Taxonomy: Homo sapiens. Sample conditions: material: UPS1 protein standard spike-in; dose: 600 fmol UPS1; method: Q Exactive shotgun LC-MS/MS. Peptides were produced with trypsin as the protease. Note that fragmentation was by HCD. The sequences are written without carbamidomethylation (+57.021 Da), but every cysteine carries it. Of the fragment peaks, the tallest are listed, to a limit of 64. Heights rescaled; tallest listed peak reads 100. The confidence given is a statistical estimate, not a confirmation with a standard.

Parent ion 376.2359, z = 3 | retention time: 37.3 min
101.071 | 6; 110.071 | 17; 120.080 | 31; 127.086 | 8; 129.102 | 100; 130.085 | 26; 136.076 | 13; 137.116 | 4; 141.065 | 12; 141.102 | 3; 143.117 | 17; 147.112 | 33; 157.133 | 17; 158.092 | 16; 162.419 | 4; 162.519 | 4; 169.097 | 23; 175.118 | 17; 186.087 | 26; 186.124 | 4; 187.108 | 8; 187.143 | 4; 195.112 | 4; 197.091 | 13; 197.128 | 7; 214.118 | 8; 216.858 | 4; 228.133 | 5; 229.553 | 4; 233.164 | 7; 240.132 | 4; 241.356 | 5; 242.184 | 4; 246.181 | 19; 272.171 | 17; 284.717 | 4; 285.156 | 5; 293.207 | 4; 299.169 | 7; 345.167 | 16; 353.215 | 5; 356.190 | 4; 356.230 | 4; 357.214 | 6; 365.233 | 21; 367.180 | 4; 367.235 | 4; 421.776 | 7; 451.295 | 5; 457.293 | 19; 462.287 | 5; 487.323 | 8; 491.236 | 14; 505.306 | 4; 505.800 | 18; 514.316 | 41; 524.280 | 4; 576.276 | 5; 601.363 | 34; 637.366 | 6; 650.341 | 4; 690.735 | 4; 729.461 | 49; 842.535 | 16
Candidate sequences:
1. VNALKNLQVK 99%
Modifications: none
Precursor mass error: -1.0 ppm
From protein: Nucleosome assembly protein 1-like 1 (NAP1L1, P55209)
Organism: Homo sapiens
Measured neutral mass: 1125.686 Da
Ions assigned: y1 +K 147.112 | y2 +V 246.181 | y4 +LQ 487.323 | y5 +N 601.363 | y6 +K 729.461 | y6++ 365.233 | y7 +L 842.535 | y7++ 421.776 | y8++ +A 457.293 | y9++ +N 514.316 | b2 +VN 214.118 | b3 +A 285.156 | y1-H2O 129.102 | y1-NH3 130.085 | y3-H2O 356.230 | y3-NH3 357.214 | y9-NH3++ 505.800 | b2-NH3 197.091 | a2 186.124 | int(NAL) 299.169 | int(NLQ) 356.190 | immonium Q 101.071